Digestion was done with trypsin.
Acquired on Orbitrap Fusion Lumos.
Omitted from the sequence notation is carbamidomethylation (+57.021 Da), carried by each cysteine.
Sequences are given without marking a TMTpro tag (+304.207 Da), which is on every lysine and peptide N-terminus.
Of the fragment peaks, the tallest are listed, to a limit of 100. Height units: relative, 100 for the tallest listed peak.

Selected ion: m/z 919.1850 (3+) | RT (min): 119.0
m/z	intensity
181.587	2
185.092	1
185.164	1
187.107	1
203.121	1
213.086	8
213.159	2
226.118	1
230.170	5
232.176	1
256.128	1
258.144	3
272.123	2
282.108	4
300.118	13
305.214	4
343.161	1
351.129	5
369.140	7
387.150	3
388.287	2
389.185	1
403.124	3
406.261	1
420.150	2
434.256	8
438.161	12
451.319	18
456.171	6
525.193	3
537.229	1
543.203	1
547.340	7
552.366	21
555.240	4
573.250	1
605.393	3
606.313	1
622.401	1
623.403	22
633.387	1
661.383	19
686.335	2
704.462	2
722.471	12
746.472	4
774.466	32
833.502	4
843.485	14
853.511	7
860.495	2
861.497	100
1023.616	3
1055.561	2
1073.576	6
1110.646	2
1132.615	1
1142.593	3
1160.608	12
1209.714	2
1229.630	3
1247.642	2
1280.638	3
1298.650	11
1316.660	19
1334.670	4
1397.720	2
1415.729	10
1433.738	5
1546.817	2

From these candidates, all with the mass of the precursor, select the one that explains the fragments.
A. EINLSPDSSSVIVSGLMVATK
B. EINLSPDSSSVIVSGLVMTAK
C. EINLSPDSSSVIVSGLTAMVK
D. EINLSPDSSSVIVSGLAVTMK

Answer: A (EINLSPDSSSVIVSGLMVATK). Matched b and y fragment ions: 19 for A, 17 for B, 16 for C and 16 for D.

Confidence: confident
Explained peaks: 451.32 y1; 552.37 y2; 623.40 y3; 722.47 y4; 853.51 y5; 1023.62 y7; 1110.65 y8; 1209.71 y9; 434.26 b1; 547.34 b2; 661.38 b3; 774.47 b4; 861.50 b5; 1073.58 b7; 1160.61 b8; 1247.64 b9; 1334.67 b10; 1433.74 b11; 1546.82 b12; 605.39 y3-H2O; 704.46 y4-H2O; 843.49 b5-H2O; 1055.56 b7-H2O; 1142.59 b8-H2O; 1229.63 b9-H2O; 1316.66 b10-H2O; 1415.73 b11-H2O; 406.26 a1; 633.39 a3; 746.47 a4; 833.50 a5; 1132.62 a8; 185.09 int SP; 185.16 int VI-CO; 187.11 int SV; 213.09 int PD; 213.16 int VI; 258.14 int SGL; 282.11 int SPD-H2O; 300.12 int SPD; 387.15 int SPDS; 389.19 int SGLM; 573.25 int PDSSSV; 305.21 whole tag